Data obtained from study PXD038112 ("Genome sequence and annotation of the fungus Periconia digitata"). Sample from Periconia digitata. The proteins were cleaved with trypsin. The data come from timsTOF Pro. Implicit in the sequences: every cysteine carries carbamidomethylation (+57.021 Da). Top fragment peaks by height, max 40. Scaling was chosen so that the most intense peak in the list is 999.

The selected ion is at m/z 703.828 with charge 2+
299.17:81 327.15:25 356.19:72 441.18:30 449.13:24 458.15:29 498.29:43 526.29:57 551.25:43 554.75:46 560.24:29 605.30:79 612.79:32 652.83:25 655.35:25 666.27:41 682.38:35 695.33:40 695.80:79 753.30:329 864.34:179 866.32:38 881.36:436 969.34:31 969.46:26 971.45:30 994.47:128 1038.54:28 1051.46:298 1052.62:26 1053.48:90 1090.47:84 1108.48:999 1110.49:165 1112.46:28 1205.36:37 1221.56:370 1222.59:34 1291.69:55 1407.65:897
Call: NAIGGIQSDDGTMK
Estimated probability: 99%
Modifications: none
Monoisotopic mass: 1405.6507 Da
Share of listed intensity explained: 60%
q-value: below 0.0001
From protein: Uncharacterized protein (PDIGIT_LOCUS12442, A0A9W4XP91)
Protein positions: 1407-1420
Species: Periconia digitata
Stretches of unproven order: N1-A2, G5-I6, D10-K14
Fragment matches:
299.17 81 b3
327.15 25 n/a
356.19 72 b4
441.18 30 y8++
449.13 24 n/a
458.15 29 n/a
498.29 43 n/a
526.29 57 b6
551.25 43 y5
554.75 46 y11++
560.24 29 n/a
605.30 79 n/a
612.79 32 n/a
652.83 25 n/a
655.35 25 n/a
666.27 41 y6
682.38 35 n/a
695.33 40 n/a
695.80 79 n/a
753.30 329 y7
864.34 179 y8-NH3
866.32 38 n/a
881.36 436 y8
969.34 31 n/a
969.46 26 n/a
971.45 30 n/a
994.47 128 n/a
1038.54 28 n/a
1051.46 298 y10
1052.62 26 n/a
1053.48 90 n/a
1090.47 84 y11-H2O
1108.48 999 y11
1110.49 165 n/a
1112.46 28 b12-NH3
1205.36 37 n/a
1221.56 370 y12
1222.59 34 n/a
1291.69 55 n/a
1407.65 897 n/a